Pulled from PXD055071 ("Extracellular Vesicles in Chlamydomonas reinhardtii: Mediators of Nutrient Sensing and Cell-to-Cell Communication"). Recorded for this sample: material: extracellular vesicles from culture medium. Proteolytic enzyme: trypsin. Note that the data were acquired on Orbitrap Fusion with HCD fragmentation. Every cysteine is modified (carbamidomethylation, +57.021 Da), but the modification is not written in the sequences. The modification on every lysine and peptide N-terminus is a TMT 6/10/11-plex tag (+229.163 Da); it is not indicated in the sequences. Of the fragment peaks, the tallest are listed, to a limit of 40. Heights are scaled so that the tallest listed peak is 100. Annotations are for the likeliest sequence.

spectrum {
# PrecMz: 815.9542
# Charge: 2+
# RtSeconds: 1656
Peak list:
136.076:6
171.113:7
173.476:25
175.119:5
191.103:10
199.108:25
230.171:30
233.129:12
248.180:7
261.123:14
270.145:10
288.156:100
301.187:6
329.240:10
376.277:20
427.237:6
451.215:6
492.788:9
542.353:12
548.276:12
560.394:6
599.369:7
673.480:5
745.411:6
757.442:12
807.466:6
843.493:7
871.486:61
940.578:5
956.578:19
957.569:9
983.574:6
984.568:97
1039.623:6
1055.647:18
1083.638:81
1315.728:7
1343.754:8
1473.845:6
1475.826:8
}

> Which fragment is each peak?
  136.076 Imm-Y
  171.113 internal-PT-28
  191.103 y2
  199.108 internal-PT
  230.171 whole tag
  233.129 internal-PY-28
  261.123 internal-PY
  270.145 y3-18
  288.156 y3
  329.240 b1
  451.215 y4
  542.353 b4
  548.276 y5
  599.369 b5
  757.442 b7
  843.493 a8
  871.486 b8
  956.578 a9
  984.568 b9
  1055.647 a10
  1083.638 b10
  1343.754 b12

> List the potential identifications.
VGGVGGTNLVPYPTA (very strong)

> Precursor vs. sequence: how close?
m/z (calc) = 815.9537; error = +0.6 ppm.

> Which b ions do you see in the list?
b1, b4, b5, b7, b8, b9, b10 and b12.